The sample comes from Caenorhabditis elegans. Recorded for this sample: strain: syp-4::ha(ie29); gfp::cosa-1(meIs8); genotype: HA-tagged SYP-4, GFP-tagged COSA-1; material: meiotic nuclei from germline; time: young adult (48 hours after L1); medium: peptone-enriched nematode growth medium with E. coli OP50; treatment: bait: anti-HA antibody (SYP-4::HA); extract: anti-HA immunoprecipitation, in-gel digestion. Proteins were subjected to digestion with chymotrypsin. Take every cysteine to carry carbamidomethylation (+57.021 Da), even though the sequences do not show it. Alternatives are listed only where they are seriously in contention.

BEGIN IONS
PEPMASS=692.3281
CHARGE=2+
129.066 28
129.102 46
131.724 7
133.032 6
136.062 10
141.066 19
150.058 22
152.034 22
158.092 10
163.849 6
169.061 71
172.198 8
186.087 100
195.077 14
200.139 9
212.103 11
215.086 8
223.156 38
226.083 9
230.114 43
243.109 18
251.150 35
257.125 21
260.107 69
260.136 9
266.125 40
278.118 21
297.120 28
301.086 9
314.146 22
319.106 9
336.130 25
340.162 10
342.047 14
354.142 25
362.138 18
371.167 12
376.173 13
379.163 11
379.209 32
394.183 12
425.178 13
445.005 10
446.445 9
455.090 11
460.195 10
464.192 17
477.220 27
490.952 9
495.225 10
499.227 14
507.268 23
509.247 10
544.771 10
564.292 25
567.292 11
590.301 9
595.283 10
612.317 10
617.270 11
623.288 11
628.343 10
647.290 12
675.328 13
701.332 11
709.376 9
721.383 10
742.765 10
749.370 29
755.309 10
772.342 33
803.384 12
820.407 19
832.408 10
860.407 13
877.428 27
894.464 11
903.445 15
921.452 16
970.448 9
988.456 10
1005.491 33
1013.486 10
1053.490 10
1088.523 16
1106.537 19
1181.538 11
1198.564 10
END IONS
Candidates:
1. GQGQQIHQQTQM - 99%
Formula: C55H90N20O20S | Precursor error: +4.0 ppm | Explained intensity: 47% | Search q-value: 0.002 | Protein: Ras GTPase-activating protein-binding protein gtbp-1 (gtbp-1, Q21351) | Organism: Caenorhabditis elegans | Observed mass: 1382.642 Da | Termini: one end was not made by the enzyme
Annotation:
y1: 150.058
y2: 278.118
y3: 379.163
y6: 772.342
y8: 1013.486
y10: 1198.564
b2: 186.087
b3: 243.109
b4: 371.167
b5: 499.227
b6: 612.317
b7: 749.370
b8: 877.428
b9: 1005.491
b10: 1106.537
y2-H2O: 260.107
y3-NH3: 362.138
y5-H2O: 617.270
y6-NH3: 755.309
y10-NH3: 1181.538
b2-NH3: 169.061
b3-NH3: 226.083
b4-NH3: 354.142
b6-NH3: 595.283
b8-NH3: 860.407
b9-NH3: 988.456
b10-H2O: 1088.523
b10-H2O^2: 544.771
a2: 158.092
int QGQ: 314.146
int QIH: 379.209
int HQQ: 394.183
int QQIH: 507.268